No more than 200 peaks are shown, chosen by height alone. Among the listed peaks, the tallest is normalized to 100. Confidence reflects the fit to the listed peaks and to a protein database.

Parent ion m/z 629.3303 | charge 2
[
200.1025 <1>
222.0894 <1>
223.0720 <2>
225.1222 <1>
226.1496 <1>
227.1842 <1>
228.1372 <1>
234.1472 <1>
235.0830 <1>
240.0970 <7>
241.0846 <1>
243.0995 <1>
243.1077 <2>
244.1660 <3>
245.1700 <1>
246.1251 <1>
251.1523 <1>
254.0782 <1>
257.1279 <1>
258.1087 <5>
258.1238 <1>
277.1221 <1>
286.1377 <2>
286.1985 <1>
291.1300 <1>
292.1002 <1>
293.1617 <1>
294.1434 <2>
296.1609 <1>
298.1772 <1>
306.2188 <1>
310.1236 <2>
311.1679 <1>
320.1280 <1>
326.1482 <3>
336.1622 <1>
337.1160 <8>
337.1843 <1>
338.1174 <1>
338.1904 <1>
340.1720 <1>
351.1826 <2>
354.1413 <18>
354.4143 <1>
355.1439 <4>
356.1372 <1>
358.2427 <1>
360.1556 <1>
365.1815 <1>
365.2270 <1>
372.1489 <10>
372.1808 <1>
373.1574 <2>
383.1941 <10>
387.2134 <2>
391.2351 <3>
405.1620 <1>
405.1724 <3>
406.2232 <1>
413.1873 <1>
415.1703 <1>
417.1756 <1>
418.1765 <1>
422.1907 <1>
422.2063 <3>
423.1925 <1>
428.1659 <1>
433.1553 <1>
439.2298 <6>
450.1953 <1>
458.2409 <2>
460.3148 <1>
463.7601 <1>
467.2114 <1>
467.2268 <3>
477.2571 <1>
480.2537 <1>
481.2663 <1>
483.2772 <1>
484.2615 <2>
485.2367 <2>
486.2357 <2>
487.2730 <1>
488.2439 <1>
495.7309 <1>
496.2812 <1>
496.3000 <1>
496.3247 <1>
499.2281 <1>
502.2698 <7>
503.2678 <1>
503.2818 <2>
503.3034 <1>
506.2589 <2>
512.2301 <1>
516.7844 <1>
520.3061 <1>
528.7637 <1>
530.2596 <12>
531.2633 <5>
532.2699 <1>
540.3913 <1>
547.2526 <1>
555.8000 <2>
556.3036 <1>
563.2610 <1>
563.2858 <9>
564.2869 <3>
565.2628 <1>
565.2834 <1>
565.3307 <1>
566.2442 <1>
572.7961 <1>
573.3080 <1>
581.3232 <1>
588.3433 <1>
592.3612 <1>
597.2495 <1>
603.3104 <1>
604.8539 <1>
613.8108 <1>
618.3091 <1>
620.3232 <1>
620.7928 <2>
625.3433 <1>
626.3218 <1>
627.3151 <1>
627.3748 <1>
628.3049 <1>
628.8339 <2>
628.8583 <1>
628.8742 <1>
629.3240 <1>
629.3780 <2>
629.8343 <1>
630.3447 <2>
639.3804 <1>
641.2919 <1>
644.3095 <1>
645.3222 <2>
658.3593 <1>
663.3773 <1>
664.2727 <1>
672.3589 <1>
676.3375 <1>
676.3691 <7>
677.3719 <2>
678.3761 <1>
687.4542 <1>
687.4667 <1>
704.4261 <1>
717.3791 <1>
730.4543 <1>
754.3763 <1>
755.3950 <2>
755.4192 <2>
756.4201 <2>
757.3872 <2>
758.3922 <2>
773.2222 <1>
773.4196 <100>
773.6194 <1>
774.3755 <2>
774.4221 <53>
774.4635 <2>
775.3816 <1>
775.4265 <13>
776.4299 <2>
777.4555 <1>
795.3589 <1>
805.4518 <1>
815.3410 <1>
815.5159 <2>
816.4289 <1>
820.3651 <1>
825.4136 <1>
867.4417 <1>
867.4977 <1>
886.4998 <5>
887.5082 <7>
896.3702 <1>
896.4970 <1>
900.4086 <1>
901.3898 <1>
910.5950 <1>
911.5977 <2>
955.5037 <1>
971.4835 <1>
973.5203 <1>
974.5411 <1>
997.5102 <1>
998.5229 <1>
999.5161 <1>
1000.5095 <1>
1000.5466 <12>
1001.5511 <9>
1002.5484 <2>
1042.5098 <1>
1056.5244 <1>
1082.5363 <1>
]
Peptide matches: {"EQNIPLGDFPK": "secure, 99%"}
Modifications: none
Backbone bonds with an ion: 8 of 10
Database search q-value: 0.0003
Precursor neutral mass: 1256.646 Da
Order not shown by the fragments: E1-Q2, P10-K11
Peaks accounted for: [(773.42, "y_7"), (774.42, "y_7+i"), (354.14, "b_3-H2O"), (775.43, "y_7+2i"), (1000.55, "y_9"), (530.26, "PLGDF internal"), (383.19, "PLGD internal"), (372.15, "b_3"), (563.29, "y_5"), (1001.55, "y_9+i"), (240.10, "b_2-H2O"), (676.37, "y_6"), (886.50, "y_8"), (531.26, "PLGDF internal+i"), (258.11, "b_2"), (355.14, "b_3-H2O+i"), (467.23, "b_4-H2O"), (391.24, "y_3"), (564.29, "y_5+i"), (244.17, "y_2"), (677.37, "y_6+i"), (776.43, "y_7+3i"), (1002.55, "y_9+2i"), (387.21, "y_7²⁺"), (286.14, "LGD internal"), (755.42, "y_7-H2O"), (555.80, "y_10-H2O²⁺"), (243.11, "QN internal"), (485.24, "b_4"), (506.26, "y_4"), (756.42, "y_7-H2O+i"), (417.18, "GDFP internal"), (532.27, "PLGDF internal+2i"), (629.32, "precursor²⁺"), (565.26, "b_5-NH3"), (627.32, "PLGDFP internal"), (620.32, "precursor-H2O²⁺"), (241.08, "b_2-NH3"), (556.30, "y_10-H2O²⁺+i"), (360.16, "DFP internal"), (488.24, "y_4-H2O"), (658.36, "y_6-H2O"), (245.17, "y_2+i"), (418.18, "GDFP internal+i"), (678.38, "y_6+2i")]

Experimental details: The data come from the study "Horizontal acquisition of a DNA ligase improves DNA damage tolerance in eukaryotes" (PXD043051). The sample originates from Adineta vaga. The sample: material: whole animal soluble protein extract. The enzyme used for digestion was trypsin. What were the spectra measured on? timsTOF Pro.